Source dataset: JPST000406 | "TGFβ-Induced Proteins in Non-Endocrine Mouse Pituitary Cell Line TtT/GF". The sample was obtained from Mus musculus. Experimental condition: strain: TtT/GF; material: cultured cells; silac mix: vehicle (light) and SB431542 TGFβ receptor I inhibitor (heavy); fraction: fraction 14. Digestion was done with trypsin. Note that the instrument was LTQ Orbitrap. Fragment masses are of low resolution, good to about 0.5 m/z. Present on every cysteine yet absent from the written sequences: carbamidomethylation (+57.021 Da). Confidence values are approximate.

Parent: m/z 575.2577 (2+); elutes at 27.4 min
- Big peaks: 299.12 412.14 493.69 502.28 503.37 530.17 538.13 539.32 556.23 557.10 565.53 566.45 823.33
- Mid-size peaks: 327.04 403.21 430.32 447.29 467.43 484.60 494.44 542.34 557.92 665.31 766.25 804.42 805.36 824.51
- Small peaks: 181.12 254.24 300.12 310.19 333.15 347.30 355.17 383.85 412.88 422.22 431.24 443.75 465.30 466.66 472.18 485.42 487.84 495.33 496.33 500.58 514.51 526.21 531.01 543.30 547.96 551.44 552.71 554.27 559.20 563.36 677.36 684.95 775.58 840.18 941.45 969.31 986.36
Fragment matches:
mz,ion
181.12,y1
299.12,a2
310.19,y2
327.04,b2
333.15,y5++
403.21,y7-H2O++
412.14,y7++
447.29,y3
493.69,y8++
554.27,b5-H2O
566.45,p-H2O++
665.31,y5
766.25,y6
823.33,y7
824.51,y7 13C
840.18,b7
969.31,b8
986.36,y8
First choice: YYGTSMHER[Label:13C(6)], 0.99
Mods: a heavy SILAC label on R9; Chemical formula: C43[13C]6H70N14O16S; Explained intensity: 40%; Cleavages seen: 7 of 8; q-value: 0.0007; Protein match: Carnosine N-methyltransferase (Carnmt1, Q80UY1); Position in protein: 66-74; Organism: Mus musculus; Stretches of unproven order: S5-M6